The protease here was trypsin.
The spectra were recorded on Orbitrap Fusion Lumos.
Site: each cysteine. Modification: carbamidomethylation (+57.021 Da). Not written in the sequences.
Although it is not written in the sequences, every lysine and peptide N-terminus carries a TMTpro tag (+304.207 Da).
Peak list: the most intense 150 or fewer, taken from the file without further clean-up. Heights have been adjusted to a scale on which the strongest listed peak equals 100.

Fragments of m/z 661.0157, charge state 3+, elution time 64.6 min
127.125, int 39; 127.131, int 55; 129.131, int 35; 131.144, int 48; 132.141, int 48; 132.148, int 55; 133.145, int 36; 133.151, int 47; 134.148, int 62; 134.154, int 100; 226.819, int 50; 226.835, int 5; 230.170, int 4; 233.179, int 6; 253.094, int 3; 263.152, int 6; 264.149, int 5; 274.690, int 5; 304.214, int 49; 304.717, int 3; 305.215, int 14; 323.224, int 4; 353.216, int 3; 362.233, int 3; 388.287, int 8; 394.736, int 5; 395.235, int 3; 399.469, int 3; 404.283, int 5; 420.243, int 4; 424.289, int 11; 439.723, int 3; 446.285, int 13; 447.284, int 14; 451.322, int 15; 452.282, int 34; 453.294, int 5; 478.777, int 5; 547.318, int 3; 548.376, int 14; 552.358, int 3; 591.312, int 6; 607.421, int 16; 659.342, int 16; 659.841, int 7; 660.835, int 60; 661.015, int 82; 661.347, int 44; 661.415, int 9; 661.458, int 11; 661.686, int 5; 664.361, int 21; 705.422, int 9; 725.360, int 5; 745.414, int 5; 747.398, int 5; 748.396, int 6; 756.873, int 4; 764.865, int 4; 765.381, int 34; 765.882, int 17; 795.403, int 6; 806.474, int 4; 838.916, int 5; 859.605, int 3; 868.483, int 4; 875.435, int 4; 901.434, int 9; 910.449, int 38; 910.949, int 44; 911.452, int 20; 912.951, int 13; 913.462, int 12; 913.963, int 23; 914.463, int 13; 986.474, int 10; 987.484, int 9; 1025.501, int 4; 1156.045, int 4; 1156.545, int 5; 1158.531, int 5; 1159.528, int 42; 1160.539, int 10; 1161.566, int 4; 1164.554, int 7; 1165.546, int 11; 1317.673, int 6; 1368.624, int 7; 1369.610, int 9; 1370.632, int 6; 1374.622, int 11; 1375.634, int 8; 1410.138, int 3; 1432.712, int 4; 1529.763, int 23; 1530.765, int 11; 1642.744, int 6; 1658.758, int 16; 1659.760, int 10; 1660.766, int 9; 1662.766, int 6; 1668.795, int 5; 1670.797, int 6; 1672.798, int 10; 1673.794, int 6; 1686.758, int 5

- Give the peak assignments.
  127.13 (tag reporter) | 127.13 (tag reporter) | 129.13 (tag reporter) | 131.14 (tag reporter) | 132.14 (tag reporter) | 132.15 (tag reporter) | 133.15 (tag reporter) | 133.15 (tag reporter) | 134.15 (tag reporter) | 134.15 (tag reporter) | 304.21 (y2 2+) | 304.72 (y2 2+ isotope) | 305.22 (whole tag) | 353.22 (y3-NH3 2+) | 424.29 (a1) | 452.28 (b1) | 478.78 (y5 2+) | 607.42 (y2) | 659.34 (y8 2+) | 659.84 (y8 2+ isotope) | 661.02 (prec 3+) | 661.35 (prec 3+ isotope) | 661.69 (prec 3+ 2nd isotope) | 664.36 (b3) | 705.42 (y3-NH3) | 756.87 (y10-NH3 2+) | 765.38 (y10 2+) | 765.88 (y10 2+ isotope) | 795.40 (b4) | 868.48 (y4-NH3) | 1025.50 (b6) | 1317.67 (y8) | 1374.62 (b9) | 1375.63 (b9 isotope) | 1432.71 (y9) | 1529.76 (y10) | 1530.77 (y10 isotope)

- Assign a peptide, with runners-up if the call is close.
  FPDMTEAYDKR
Assignment confidence: confident